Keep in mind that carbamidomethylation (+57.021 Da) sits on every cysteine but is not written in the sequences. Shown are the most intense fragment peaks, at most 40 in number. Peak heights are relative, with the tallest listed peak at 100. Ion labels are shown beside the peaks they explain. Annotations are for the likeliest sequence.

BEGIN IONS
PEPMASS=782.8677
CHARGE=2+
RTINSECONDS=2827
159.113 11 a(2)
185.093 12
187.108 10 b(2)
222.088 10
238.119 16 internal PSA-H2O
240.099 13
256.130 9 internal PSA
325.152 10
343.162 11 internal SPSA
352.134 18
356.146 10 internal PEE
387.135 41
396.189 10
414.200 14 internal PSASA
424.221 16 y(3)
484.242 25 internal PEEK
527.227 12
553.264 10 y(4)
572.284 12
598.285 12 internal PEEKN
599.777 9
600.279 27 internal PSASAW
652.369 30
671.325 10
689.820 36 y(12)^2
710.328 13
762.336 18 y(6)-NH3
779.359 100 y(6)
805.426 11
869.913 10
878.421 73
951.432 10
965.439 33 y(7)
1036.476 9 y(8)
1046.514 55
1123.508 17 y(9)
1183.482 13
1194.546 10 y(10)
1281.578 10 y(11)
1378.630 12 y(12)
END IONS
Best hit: VSPSASAWPEEKNY (0.99)
Mods: none; Calculated monoisotopic mass: 1563.7205 Da; Matched intensity: 53%; Backbone bonds with an ion: 9 of 13; Protein match: Glutaminyl-peptide cyclotransferase (QPCT, Q16769); Residues: 29-42; Taxon: Homo sapiens; Termini: one end was not made by the enzyme

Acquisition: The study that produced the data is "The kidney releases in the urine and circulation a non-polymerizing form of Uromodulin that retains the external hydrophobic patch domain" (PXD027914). The sample material stems from Homo sapiens. Conditions of this sample: method: Orbitrap Fusion Lumos, chymotrypsin digest, EThcD. The protein sample was treated with chymotrypsin for digestion. Fragmentation = HCD.